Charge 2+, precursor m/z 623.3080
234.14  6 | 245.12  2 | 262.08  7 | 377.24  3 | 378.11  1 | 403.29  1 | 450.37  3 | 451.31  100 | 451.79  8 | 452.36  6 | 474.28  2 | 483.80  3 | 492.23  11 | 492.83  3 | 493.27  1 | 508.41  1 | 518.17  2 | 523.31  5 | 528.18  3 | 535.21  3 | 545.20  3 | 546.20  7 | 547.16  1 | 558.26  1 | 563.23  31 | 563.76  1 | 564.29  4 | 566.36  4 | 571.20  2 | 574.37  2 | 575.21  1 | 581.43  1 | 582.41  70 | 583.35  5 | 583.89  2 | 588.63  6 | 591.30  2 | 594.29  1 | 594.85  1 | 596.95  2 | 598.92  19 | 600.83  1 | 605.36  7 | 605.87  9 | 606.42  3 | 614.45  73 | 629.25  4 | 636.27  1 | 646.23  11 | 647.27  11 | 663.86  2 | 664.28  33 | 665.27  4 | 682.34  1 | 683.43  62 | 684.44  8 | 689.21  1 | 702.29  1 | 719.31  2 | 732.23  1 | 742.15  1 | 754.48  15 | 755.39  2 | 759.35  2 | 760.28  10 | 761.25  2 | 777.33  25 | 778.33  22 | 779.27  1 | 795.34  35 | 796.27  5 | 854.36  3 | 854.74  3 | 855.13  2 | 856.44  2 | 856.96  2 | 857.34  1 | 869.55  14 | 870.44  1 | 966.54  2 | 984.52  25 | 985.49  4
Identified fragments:
451.31: y1
582.41: y2
683.43: y3
754.48: y4
869.55: y5
984.52: y6
492.83: y6^2+
566.36: y7^2+
262.08: b2
377.24: b3
492.23: b4
563.23: b5
664.28: b6
795.34: b7
245.12: b2-NH3
545.20: b5-H2O
546.20: b5-NH3
646.23: b6-H2O
647.27: b6-NH3
777.33: b7-H2O
234.14: a2
535.21: a5
614.45: precursor-H2O^2+
378.11: b3 M+1
547.16: b5-NH3 M+1
583.35: y2 M+1
665.27: b6 M+1
684.44: y3 M+1
755.39: y4 M+1
796.27: b7 M+1
870.44: y5 M+1
985.49: y6 M+1
Proposed peptide: NFDDATMK[TMTpro] 0.99
Precursor mass error: -1.4 ppm
Bond coverage: 7 of 7
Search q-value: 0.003
Source protein: Calponin-2 (CNN2, Q99439)
Taxon: Homo sapiens
Observed mass: 1244.601 Da
Residues the ladder does not order: none

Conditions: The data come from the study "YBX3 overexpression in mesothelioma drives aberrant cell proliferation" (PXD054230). Sampled organism(s): Homo sapiens. Recorded for this sample: material: cultured cells; mixed conditions: mesothelioma patient-derived cell lines 7T, 8T, 13T and healthy primary control cells. Cleaved with trypsin. Measured on Orbitrap Fusion Lumos (CID). The fragment scans are low resolution (about ±0.5 m/z).